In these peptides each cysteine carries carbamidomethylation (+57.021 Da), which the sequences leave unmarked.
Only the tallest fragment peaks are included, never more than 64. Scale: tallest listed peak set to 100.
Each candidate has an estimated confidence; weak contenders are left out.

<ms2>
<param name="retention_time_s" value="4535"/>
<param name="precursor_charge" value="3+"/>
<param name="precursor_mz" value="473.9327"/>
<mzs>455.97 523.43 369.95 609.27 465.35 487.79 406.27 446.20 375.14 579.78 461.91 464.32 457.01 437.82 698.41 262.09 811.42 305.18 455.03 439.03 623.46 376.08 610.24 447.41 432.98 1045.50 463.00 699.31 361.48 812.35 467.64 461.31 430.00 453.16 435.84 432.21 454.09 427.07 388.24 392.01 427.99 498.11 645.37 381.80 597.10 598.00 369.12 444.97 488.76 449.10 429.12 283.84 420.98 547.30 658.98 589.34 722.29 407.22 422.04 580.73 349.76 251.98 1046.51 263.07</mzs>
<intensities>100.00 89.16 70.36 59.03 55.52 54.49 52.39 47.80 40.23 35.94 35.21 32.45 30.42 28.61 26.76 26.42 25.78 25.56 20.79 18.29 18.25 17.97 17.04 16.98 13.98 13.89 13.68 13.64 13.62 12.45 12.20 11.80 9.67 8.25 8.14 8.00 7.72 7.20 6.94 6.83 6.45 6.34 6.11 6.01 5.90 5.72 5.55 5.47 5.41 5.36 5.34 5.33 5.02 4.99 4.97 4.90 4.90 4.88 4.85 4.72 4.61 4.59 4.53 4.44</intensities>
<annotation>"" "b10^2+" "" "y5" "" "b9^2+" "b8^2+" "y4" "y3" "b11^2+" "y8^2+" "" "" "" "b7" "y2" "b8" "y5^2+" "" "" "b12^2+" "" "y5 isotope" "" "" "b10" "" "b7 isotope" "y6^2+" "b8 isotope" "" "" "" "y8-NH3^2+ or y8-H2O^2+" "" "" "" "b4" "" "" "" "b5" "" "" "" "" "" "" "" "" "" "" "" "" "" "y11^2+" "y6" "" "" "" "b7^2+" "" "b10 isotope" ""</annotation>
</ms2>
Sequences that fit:
#1 LEALAAELYALSR [99%]
Modifications: none | Formula: C64H106N16O20 | Error: -0.5 ppm | Explained intensity: 52% | Cleavages seen: 9 of 12 | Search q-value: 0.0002 | Precursor neutral mass: 1418.776 Da | Residues the ladder does not order: L1-E2, A3-L4, A6-E7

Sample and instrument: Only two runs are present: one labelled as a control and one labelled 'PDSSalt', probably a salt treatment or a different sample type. The peptides result from digestion with trypsin. The experiment used CID for fragmentation. Expect fragment mass errors of up to 0.5 m/z.